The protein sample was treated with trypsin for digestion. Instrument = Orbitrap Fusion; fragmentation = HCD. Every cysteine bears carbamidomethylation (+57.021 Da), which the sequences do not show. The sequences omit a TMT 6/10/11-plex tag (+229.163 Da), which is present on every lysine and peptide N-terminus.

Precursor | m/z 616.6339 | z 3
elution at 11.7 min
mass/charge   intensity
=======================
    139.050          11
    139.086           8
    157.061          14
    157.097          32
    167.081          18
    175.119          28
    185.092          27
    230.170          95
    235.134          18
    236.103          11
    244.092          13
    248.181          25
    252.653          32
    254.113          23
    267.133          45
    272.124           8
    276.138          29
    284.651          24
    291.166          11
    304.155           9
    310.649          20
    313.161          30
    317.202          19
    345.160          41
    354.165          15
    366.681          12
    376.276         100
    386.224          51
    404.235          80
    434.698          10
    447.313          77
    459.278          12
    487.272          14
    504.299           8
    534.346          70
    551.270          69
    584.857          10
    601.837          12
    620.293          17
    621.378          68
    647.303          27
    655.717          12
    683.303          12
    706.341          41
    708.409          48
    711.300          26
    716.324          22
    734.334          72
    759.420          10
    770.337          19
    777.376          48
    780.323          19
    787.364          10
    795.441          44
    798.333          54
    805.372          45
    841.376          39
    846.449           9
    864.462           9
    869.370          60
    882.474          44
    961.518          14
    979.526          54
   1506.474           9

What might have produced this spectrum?
SSM(+15.99)CSAPSSSSSAK
Est. probability: 0.99

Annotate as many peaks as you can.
{"PS-CO internal": 157.10, "PS-H2O internal": 167.08, "PS internal": 185.09, "cleaved tag": 230.17, "PSS-H2O internal": 254.11, "PSS internal": 272.12, "b1": 317.20, "y1": 376.28, "b2-H2O": 386.22, "b2": 404.24, "y2": 447.31, "b3-CH4SO": 487.27, "y3": 534.35, "b3": 551.27, "y4": 621.38, "b4-CH4SO": 647.30, "a4": 683.30, "y5": 708.41, "b4": 711.30, "b5-CH4SO": 734.33, "a5": 770.34, "b5-H2O": 780.32, "y6": 795.44, "b5": 798.33, "b6-CH4SO": 805.37, "a6": 841.38, "y7-H2O": 864.46, "b6": 869.37, "y7": 882.47, "y8-H2O": 961.52, "y8": 979.53}

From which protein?
MTSS I-BAR domain containing 2 (Mtss2, D4A3S6), residues 273 to 286.

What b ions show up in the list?
b1, b2, b3, b4, b5 and b6.

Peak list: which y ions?
y1, y2, y3, y4, y5, y6, y7 and y8.

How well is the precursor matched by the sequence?
Referenced to the computed m/z of 616.6342, the error is -0.4 ppm.